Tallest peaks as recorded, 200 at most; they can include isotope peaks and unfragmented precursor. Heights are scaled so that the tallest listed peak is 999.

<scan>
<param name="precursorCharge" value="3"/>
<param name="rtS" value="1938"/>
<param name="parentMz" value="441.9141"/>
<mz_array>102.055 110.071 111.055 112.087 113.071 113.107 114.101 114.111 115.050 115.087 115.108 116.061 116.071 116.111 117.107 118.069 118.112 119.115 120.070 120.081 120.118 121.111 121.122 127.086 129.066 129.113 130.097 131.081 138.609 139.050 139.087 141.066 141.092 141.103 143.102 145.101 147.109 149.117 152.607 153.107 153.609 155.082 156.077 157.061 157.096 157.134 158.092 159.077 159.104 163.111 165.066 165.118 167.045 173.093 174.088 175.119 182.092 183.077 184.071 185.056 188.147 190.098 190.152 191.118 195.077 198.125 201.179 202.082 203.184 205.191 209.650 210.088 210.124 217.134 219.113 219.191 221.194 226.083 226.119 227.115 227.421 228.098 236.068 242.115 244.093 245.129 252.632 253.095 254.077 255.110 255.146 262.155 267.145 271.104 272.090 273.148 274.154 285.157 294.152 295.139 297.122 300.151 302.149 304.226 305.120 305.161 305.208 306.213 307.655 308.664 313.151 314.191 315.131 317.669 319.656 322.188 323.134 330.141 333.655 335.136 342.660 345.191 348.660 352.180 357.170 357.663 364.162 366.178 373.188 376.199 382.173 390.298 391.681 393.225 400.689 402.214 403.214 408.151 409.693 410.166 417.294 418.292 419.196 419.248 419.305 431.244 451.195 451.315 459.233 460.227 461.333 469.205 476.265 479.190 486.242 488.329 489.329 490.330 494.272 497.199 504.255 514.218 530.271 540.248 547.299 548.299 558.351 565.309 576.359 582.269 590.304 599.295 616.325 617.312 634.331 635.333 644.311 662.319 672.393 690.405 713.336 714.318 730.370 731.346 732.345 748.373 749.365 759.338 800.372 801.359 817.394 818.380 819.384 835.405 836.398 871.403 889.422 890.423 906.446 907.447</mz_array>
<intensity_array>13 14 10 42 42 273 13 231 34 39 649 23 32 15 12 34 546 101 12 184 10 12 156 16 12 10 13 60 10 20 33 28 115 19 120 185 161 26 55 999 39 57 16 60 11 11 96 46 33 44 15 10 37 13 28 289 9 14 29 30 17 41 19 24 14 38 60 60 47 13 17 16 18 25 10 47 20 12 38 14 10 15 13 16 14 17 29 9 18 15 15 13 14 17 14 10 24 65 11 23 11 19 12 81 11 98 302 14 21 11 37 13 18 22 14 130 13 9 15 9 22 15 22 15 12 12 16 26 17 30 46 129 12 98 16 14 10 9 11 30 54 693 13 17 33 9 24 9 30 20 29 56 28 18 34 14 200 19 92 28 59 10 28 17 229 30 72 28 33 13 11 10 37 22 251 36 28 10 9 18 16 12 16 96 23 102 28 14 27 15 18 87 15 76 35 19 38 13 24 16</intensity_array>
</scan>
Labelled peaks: none made
Match: unknown

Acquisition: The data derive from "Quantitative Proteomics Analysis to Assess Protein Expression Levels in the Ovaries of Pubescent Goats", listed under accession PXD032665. Sample organism: Capra hircus. Conditions of this sample: strain: Anhui white goat; material: ovary; itraq mix: prepubertal and pubertal ovaries. The protein sample was treated with trypsin for digestion. These spectra were measured on Q Exactive HF.